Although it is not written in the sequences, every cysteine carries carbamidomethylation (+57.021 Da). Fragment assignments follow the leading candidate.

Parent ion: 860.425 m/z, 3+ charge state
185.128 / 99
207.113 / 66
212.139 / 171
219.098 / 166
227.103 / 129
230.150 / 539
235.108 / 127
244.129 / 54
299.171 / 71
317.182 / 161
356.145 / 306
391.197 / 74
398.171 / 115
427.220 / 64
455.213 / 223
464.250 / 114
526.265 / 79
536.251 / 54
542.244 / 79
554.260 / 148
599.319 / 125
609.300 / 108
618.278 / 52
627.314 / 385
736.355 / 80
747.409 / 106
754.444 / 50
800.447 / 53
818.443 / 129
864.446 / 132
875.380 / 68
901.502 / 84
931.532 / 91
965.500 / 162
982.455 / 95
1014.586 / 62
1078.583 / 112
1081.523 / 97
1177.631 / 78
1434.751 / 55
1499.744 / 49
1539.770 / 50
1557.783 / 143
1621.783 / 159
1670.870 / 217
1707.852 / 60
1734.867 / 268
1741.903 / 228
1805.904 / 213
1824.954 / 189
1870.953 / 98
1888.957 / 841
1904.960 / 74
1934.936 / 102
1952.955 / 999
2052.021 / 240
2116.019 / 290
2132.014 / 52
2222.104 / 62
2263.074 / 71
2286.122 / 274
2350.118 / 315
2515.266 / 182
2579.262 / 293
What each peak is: int. IA at 185.128, int. SF-CO at 207.113, b2-H2O at 212.139, y2 at 219.098, int. PE at 227.103, b2 at 230.150, int. SF at 235.108, b3-H2O at 299.171, b3 at 317.182, int. PEE at 356.145, int. SFY at 398.171, int. PEEV at 455.213, b4 at 464.250, int. KSFY at 526.265, int. PEEVS at 542.244, a5 at 599.319, b5-H2O at 609.300, b5 at 627.314, y6 at 736.355, y7-CH4SO at 800.447, y7 at 864.446, y8-CH4SO at 901.502, y8 at 965.500, b8 at 982.455, y9-CH4SO at 1014.586, y9 at 1078.583, b9 at 1081.523, y13-CH4SO at 1434.751, y17-CH4SO at 1888.957, y17-H2O at 1934.936, y17 at 1952.955, y18-CH4SO at 2052.021, y18 at 2116.019, y19 at 2263.074, y20-CH4SO at 2286.122, y20 at 2350.118, parent at 2579.262
Peptide candidates:
#1 TKSFYPEEVSSM(+15.99)VLTKM(+15.99)KEIAE - 99%
Modified residues: oxidation on M12 and oxidation on M17 | Explained intensity: 71% | Backbone bonds with an ion: 11 of 21 | From protein: Heat shock cognate 71 kDa protein (HSPA8, P11142) | Species: Homo sapiens | Stretches of unproven order: T1-K2, P6-E8, S10-V13, M17-I20, A21-E22

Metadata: The biological source of the sample is Homo sapiens. Digestion enzyme: Glu-C. Source instrument: Q Exactive. Charge deconvolution was applied to those fragments whose charge was readable.